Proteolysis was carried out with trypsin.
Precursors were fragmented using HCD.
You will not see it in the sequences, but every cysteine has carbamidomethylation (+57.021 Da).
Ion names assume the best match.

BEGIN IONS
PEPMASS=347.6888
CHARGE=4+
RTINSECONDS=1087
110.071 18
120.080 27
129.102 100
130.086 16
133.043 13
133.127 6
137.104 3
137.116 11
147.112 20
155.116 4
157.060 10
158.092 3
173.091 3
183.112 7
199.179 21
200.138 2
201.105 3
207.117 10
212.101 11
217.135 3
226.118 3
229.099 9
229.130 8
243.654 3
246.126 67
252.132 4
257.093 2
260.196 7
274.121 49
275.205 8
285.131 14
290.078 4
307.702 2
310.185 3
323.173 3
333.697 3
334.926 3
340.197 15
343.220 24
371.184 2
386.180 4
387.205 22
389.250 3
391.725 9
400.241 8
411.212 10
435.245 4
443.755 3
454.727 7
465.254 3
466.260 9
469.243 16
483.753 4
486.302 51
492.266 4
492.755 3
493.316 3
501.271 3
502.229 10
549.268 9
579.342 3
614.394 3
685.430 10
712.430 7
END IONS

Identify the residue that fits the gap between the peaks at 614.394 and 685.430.
Taking the difference yields 71.036, in agreement with alanine (A), residue mass 71.037.

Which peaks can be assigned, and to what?
129.102,y1-H2O
130.086,y1-NH3
133.043,a1
147.112,y1
200.138,int AK
212.101,int PN
243.654,y4++
246.126,a2
274.121,b2
275.205,y2
307.702,y5++
340.197,int KPN
343.220,y6++
387.205,b3
389.250,y3
391.725,y7-NH3++
400.241,y7++
435.245,y8-NH3++
443.755,y8++
486.302,y4
492.266,y9-H2O++
492.755,y9-NH3++
501.271,y9++
502.229,b4
614.394,y5
685.430,y6

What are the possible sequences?
CLLDSNAKPNKK
Assignment confidence: near certain, 99%

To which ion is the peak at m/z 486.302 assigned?
You are looking at y4 at m/z 486.302, which corresponds to the last 4 residues (PNKK), charge 1+.

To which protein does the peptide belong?
Ankyrin repeat domain-containing protein 27 (ANKRD27, Q96NW4), residues 795 to 806.